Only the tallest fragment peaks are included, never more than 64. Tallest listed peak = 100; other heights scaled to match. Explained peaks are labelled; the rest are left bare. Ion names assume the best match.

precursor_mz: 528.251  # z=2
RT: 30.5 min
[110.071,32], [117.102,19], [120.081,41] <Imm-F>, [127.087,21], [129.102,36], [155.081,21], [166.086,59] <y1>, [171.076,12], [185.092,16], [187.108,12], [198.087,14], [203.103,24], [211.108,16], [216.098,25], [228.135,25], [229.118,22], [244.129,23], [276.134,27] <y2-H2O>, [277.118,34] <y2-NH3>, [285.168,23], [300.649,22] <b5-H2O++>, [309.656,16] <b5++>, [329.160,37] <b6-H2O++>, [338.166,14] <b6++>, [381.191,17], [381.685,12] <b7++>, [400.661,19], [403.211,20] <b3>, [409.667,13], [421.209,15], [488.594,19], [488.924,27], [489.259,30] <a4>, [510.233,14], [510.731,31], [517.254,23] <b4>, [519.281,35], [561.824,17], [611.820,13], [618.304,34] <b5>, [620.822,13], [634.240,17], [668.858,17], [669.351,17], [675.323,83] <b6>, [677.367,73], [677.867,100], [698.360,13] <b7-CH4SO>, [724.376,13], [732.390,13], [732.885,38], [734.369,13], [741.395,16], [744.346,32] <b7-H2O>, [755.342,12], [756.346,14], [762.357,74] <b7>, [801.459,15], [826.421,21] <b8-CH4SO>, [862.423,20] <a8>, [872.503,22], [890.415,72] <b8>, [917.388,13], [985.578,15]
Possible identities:
1) RVM(+15.99)NTGSQF | 0.99
Chemical formula: C43H70N14O15S
Matched intensity: 41%
Protein: Sec1 family domain-containing protein 1 (SCFD1, Q8WVM8)
Taxon: Homo sapiens
Neutral mass: 1054.487 Da

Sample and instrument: The sample was obtained from Homo sapiens. HLA-I immunoprecipitation from isolated hepatocytes; peptides eluted with 0.15% TFA, 10 kDa filtered, C18/HLB desalted; nanoLC (50 cm C18, 2 h gradient) on Orbitrap Fusion Lumos, positive mode, DDA with HCD fragmentation. Sample conditions: extract: HLA-I bound peptides (immunoprecipitation). Enzyme field: none; sample not digested. Acquisition: HCD on Orbitrap Fusion Lumos.